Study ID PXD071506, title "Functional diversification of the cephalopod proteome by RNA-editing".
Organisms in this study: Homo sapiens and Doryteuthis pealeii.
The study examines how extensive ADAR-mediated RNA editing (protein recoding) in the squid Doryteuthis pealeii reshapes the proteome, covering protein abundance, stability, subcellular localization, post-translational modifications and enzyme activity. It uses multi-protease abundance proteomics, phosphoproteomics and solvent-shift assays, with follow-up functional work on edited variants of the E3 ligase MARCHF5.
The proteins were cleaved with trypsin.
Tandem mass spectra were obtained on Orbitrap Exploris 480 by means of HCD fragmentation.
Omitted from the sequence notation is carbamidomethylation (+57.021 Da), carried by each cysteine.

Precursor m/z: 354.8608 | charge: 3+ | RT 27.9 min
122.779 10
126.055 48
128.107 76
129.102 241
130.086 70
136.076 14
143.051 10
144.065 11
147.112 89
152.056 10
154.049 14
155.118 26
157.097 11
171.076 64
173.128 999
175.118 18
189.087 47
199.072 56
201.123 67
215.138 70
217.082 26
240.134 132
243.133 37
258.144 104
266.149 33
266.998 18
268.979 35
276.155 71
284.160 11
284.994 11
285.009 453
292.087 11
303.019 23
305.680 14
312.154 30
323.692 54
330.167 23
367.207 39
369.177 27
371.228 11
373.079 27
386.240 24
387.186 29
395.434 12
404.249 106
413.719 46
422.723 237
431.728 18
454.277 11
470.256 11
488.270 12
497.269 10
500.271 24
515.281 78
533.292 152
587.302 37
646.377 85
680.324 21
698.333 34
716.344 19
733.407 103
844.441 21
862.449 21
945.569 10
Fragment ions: 147.112 -> y1+; 276.155 -> y2+; 404.249 -> y3+; 533.292 -> y4+; 646.377 -> y5+; 323.692 -> y5++; 733.407 -> y6+; 367.207 -> y6++; 862.449 -> y7+; 431.728 -> y7++; 488.270 -> y8++; 201.123 -> b2+; 330.167 -> b3+; 129.102 -> y1-H2O+; 130.086 -> y1-NH3+; 258.144 -> y2-H2O+; 386.240 -> y3-H2O+; 515.281 -> y4-H2O+; 844.441 -> y7-H2O+; 422.723 -> y7-H2O++; 312.154 -> b3-H2O+; 173.128 -> a2+; 189.087 -> int(ES-CO); 199.072 -> int(ES-H2O); 215.138 -> int(IE-CO); 217.082 -> int(ES); 243.133 -> int(IE); 369.177 -> int(EKE-H2O); 371.228 -> int(LEK); 387.186 -> int(EKE); 500.271 -> int(LEKE)
Peptide call: SIESLEKEK, probability 99%
Molecular formula: C45H79N11O18; Error: +0.1 ppm; Share of listed intensity explained: 70%; Backbone bonds with an ion: 8 of 8; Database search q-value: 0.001